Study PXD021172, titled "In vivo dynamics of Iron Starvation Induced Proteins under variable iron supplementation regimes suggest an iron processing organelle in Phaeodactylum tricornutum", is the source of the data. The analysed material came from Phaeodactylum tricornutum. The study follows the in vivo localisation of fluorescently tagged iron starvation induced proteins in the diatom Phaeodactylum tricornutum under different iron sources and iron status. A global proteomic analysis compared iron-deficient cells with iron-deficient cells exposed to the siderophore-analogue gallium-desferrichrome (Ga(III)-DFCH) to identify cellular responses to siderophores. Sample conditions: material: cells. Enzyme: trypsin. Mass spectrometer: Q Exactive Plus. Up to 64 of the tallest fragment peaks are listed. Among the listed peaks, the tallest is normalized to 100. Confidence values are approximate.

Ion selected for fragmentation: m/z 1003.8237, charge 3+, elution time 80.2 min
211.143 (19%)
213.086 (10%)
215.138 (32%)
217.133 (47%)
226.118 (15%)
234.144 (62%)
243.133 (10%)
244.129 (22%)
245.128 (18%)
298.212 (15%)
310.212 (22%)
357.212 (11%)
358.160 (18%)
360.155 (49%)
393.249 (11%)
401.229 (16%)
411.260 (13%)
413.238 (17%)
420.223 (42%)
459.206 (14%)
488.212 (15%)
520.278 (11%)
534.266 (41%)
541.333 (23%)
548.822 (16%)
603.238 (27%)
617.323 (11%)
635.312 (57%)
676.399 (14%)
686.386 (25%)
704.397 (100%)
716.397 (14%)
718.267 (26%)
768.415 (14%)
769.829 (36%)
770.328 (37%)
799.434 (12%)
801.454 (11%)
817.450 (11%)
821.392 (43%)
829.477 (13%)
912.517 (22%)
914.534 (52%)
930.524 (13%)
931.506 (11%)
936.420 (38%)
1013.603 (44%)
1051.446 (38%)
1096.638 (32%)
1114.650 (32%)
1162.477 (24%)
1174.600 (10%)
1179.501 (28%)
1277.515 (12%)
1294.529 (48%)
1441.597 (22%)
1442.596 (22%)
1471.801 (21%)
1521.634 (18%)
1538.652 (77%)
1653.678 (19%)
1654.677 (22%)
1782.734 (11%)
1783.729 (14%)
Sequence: ALIDKYPIVTIEDPFDQDDWTNWSK (prob. 99%)
Molecular formula: C139H201N31O44
Precursor error: +1.6 ppm
Cleavages seen: 21 of 24
Order taken from the database: A1-I3, S24-K25
Fragment annotation: 234.144: y2; 420.223: y3; 534.266: y4; 635.312: y5; 821.392: y6; 936.420: y7; 1051.446: y8; 1179.501: y9; 1294.529: y10; 1441.597: y11; 1538.652: y12; 769.829: y12^2; 1653.678: y13; 1782.734: y14; 298.212: b3; 413.238: b4; 541.333: b5; 704.397: b6; 801.454: b7; 401.229: b7^2; 914.534: b8; 1013.603: b9; 1114.650: b10; 1471.801: b13; 1162.477: y9-NH3; 1277.515: y10-NH3; 1521.634: y12-NH3; 686.386: b6-H2O; 1096.638: b10-H2O; 548.822: b10-H2O^2; 676.399: a6; 211.143: int(PI); 213.086: int(DP); 215.138: int(TI); 217.133: int(PF-CO); 243.133: int(IE); 244.129: int(DK); 245.128: int(PF); 310.212: int(PIV); 357.212: int(IDK); 358.160: int(IED); 360.155: int(DPF); 411.260: int(PIVT); 459.206: int(TIED); 488.212: int(PFDQ); 520.278: int(IDKY); 603.238: int(PFDQD); 718.267: int(PFDQDD); 770.328: y12^2 13C; 1442.596: y11 13C; 1654.677: y13 13C; 1783.729: y14 13C